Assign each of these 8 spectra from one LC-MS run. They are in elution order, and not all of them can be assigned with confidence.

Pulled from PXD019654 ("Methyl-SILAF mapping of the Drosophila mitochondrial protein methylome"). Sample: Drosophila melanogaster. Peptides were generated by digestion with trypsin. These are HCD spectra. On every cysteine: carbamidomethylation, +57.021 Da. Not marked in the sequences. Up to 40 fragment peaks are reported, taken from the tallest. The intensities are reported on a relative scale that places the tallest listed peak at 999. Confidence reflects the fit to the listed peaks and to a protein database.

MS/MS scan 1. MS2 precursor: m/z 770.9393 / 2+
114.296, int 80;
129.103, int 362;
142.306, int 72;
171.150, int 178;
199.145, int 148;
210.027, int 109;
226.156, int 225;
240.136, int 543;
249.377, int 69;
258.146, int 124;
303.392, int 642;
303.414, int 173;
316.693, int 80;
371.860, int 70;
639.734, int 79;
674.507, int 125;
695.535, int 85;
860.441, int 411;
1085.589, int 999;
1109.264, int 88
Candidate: VVEKPKPGAGQQFR
Assignment confidence: toss-up, 60%
Other possibilities: another sequence or form (toss-up, 40%)
Matched peaks: 860.441 y8; 1085.589 y10; 199.145 b2; 171.150 a2

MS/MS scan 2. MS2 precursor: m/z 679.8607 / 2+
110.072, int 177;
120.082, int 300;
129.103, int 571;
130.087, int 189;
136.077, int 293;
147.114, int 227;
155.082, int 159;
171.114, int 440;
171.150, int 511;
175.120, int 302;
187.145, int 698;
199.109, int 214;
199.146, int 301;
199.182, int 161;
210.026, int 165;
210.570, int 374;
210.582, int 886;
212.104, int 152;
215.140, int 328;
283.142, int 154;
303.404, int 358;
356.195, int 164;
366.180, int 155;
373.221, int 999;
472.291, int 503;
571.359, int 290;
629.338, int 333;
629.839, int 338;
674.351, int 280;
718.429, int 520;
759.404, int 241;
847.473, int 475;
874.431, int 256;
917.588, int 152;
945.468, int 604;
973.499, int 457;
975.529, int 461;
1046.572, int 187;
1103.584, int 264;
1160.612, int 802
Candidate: TPGGAQEFVVPTR
Assignment confidence: near certain, 99%
Error: +5.8 ppm; Share of listed intensity explained: 56%; Backbone bonds with an ion: 11 of 12; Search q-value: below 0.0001; Protein: Aspartyl-tRNA synthetase, mitochondrial, isoform D (AspRS-m, M9PDL2)
Matched peaks: 175.120 y1; 373.221 y3; 472.291 y4; 571.359 y5; 718.429 y6; 847.473 y7; 975.529 y8; 1046.572 y9; 1103.584 y10; 1160.612 y11; 629.338 y12++; 199.109 b2; 356.195 y3-NH3; 366.180 b5-H2O; 171.114 a2; 155.082 int(PG); 171.150 int(VV-CO); 199.146 int(VV); 212.104 int(PGG); 283.142 int(PGGA); 120.082 F immonium; 629.839 y12++ isotope

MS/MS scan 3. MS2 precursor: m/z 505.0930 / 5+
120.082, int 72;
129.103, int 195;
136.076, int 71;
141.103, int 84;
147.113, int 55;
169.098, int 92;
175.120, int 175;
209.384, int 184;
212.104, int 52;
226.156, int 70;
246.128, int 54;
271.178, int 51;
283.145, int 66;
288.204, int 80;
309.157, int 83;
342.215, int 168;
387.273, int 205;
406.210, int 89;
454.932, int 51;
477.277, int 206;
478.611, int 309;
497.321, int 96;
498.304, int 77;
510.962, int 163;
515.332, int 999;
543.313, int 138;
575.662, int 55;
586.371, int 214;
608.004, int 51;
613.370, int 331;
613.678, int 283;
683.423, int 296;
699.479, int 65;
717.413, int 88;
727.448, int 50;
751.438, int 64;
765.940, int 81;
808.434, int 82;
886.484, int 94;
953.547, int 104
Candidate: LRITEPKDPSKPAPPPNPAQVLR
Assignment confidence: near certain, 99%
Error: +4.3 ppm; Share of listed intensity explained: 81%; Backbone bonds with an ion: 13 of 22; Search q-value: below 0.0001
Matched peaks: 175.120 y1; 288.204 y2; 387.273 y3; 515.332 y4; 586.371 y5; 683.423 y6; 342.215 y6++; 613.370 b5; 953.547 b8; 477.277 b8++; 454.932 b12+++; 717.413 b13++; 478.611 b13+++; 765.940 b14++; 510.962 b14+++; 543.313 b15+++; 575.662 b16+++; 613.678 b17+++; 271.178 y2-NH3; 497.321 y4-H2O; 498.304 y4-NH3; 141.103 int(PA-CO); 169.098 int(PA); 212.104 int(PN); 226.156 int(PK); 309.157 int(PPN); 406.210 int(PPPN)

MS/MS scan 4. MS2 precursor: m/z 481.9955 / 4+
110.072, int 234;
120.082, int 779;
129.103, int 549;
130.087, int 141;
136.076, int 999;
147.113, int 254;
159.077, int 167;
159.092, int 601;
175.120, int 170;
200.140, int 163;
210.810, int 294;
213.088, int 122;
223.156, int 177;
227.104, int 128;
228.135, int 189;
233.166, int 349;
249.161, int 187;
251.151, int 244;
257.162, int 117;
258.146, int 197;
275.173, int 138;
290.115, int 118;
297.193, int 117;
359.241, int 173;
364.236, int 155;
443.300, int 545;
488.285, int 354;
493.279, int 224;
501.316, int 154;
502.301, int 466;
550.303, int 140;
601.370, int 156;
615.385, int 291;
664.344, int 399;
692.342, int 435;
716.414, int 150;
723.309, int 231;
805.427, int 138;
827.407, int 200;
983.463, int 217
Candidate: FINDHQLDPESWPAKK
Assignment confidence: very likely, 90%
Error: +2.6 ppm; Share of listed intensity explained: 36%; Backbone bonds with an ion: 4 of 15; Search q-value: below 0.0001; Protein: NADH dehydrogenase [ubiquinone] 1 alpha subcomplex assembly factor 4 (NdufAF4, Q9VH39)
Matched peaks: 147.113 y1; 443.300 y4; 716.414 y6; 983.463 b8; 129.103 y1-H2O; 130.087 y1-NH3; 233.166 a2; 297.193 int(PAK); 110.072 H immonium; 120.082 F immonium; 159.092 W immonium
Likely co-fragmented peptide: HILEGNYLNIQK, charge 3, m/z 481.27; its peaks: 251.151 b2; 275.173 y2; 364.236 b3; 493.279 b4; 502.301 y4; 550.303 b5; 615.385 y5; 664.344 b6; 827.407 b7

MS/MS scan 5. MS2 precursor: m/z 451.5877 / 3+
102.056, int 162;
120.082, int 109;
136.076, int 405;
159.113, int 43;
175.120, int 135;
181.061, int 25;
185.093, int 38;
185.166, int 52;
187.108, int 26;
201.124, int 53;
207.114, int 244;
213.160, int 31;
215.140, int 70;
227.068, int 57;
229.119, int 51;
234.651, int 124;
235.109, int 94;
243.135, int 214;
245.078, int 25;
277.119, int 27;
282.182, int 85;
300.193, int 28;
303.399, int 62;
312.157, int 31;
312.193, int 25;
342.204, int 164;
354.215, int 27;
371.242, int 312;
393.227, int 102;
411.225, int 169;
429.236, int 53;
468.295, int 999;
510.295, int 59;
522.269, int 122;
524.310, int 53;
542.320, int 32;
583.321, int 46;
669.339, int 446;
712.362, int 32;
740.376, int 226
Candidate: IEVISVEDPPVR
Assignment confidence: near certain, 98%
Error: +4.8 ppm; Share of listed intensity explained: 57%; Backbone bonds with an ion: 8 of 11; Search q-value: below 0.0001; Protein: Electron transfer flavoprotein subunit beta (Etfb, Q8MR58)
Matched peaks: 175.120 y1; 371.242 y3; 468.295 y4; 234.651 y4++; 583.321 y5; 712.362 y6; 243.135 b2; 342.204 b3; 542.320 b5; 354.215 y3-NH3; 524.310 b5-H2O; 215.140 a2; 159.113 int(SV-CO); 185.166 int(VI-CO); 187.108 int(SV); 201.124 int(IS); 213.160 int(VI); 227.068 int(ED-H2O); 229.119 int(EV); 245.078 int(ED); 282.182 int(VIS-H2O); 300.193 int(VIS); 429.236 int(EVIS); 102.056 E immonium
Likely co-fragmented peptide: YAFEFAR, charge 2, m/z 452.22; its peaks: 235.109 b2; 393.227 y3; 522.269 y4; 669.339 y5; 740.376 y6

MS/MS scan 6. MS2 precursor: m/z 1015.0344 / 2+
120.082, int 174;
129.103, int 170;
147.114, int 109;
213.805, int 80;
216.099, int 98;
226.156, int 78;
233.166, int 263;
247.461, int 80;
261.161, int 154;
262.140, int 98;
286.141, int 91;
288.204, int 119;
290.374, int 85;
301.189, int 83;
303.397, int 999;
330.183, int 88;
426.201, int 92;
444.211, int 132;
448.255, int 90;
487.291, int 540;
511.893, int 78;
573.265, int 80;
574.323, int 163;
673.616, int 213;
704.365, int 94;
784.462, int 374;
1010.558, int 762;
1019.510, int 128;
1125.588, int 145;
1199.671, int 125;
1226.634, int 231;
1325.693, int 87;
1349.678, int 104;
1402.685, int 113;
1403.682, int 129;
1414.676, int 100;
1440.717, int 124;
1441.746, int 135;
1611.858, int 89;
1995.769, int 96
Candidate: IFSAGLDVTDPEPLSPKDK
Assignment confidence: near certain, 99%
Error: +6.3 ppm; Share of listed intensity explained: 55%; Backbone bonds with an ion: 10 of 18; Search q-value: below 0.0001
Matched peaks: 147.114 y1; 262.140 y2; 487.291 y4; 574.323 y5; 784.462 y7; 1010.558 y9; 1125.588 y10; 1226.634 y11; 1325.693 y12; 261.161 b2; 704.365 b7; 1019.510 b10; 129.103 y1-H2O; 330.183 b3-H2O; 233.166 a2; 216.099 int(SAG); 226.156 int(PK); 286.141 int(GLD); 120.082 F immonium

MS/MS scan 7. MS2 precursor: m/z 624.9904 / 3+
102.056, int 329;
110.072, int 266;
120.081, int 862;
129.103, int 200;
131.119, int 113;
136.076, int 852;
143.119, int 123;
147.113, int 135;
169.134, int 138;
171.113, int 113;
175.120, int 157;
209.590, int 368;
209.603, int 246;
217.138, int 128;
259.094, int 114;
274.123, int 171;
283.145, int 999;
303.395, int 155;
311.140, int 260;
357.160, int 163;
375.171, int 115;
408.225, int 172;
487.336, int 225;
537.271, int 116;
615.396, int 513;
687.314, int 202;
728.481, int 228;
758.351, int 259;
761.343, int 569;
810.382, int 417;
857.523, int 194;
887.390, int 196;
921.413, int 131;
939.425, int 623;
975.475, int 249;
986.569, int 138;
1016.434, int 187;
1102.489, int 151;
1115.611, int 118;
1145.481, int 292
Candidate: HGIESYAEEEIQAIRK
Assignment confidence: near certain, 99%
Error: +6.2 ppm; Share of listed intensity explained: 39%; Backbone bonds with an ion: 8 of 15; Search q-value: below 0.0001; Protein: von Willebrand factor A domain-containing protein 8 (c12.2, M9PHH0)
Matched peaks: 147.113 y1; 487.336 y4; 615.396 y5; 728.481 y6; 857.523 y7; 986.569 y8; 1115.611 y9; 687.314 b6; 758.351 b7; 887.390 b8; 1016.434 b9; 1145.481 b10; 129.103 y1-H2O; 102.056 E immonium; 110.072 H immonium; 136.076 Y immonium
Likely co-fragmented peptide: FYESWENFK, charge 2, m/z 625.28; its peaks: 311.140 b2; 408.225 y3; 537.271 y4; 810.382 y6; 939.425 y7; 1102.489 y8

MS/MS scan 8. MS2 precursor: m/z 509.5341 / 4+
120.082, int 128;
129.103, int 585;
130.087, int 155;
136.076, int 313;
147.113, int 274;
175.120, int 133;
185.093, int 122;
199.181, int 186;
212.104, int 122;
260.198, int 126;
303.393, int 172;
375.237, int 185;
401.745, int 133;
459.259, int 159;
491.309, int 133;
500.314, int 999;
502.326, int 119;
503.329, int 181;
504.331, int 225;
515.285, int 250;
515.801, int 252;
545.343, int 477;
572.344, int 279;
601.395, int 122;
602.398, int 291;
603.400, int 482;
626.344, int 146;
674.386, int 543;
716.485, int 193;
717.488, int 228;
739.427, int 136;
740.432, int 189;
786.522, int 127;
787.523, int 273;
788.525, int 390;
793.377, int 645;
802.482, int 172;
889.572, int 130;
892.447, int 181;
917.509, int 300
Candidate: KISADYDVLLDKEGISLR
Assignment confidence: near certain, 99%
Error: +3.7 ppm; Share of listed intensity explained: 39%; Backbone bonds with an ion: 10 of 17; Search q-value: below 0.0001; Protein: Thioredoxin-dependent peroxide reductase, mitochondrial (Prx3, Q9VEJ0)
Matched peaks: 175.120 y1; 375.237 y3; 545.343 y5; 674.386 y6; 802.482 y7; 401.745 y7++; 917.509 y8; 459.259 y8++; 515.801 y9++; 572.344 y10++; 515.285 b5; 793.377 b7; 892.447 b8; 136.076 Y immonium